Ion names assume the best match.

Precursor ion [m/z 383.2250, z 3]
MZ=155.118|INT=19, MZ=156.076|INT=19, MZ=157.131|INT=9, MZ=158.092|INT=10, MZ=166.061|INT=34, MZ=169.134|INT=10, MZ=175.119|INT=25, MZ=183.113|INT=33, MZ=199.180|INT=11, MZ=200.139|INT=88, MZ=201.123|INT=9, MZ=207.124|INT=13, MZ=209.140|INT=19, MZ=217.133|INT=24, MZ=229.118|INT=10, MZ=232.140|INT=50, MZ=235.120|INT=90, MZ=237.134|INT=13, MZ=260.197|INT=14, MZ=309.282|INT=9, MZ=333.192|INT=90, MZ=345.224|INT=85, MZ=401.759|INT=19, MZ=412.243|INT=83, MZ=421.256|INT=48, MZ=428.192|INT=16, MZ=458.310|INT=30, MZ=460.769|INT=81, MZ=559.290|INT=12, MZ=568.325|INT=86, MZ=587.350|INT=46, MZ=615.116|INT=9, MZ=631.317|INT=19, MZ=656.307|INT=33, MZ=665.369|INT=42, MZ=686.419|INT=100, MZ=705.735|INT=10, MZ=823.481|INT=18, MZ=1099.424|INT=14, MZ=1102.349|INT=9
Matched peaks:
  158.092 y1-NH3
  175.119 y1
  200.139 a2
  201.123 int VE-CO
  207.124 int PH-CO
  209.140 int HV-CO
  229.118 int VE
  232.140 y2
  235.120 int PH
  237.134 int HV
  345.224 y3
  412.243 y7++
  458.310 y4
  460.769 y8++
  587.350 y5
  686.419 y6
  823.481 y7
Call: NLPHVEILGR [very high, 99%]
Error: +1.9 ppm
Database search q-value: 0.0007
Protein: RNA ligase (aq_1106, O67191)
Position in protein: 178-187
Observed mass: 1146.653 Da
Specificity: one end was not made by the enzyme

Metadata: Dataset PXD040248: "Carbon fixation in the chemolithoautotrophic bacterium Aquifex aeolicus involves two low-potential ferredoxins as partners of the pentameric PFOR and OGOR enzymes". In terms of species, the sample is from Aquifex aeolicus. Experimental condition: strain: VF5; material: cells; medium: SME mineral medium with thiosulfate under H2/CO2; time: late exponential phase; extract: total protein extract (5% SDS), S-Trap digestion. Digested with trypsin. Measured on Q Exactive (HCD).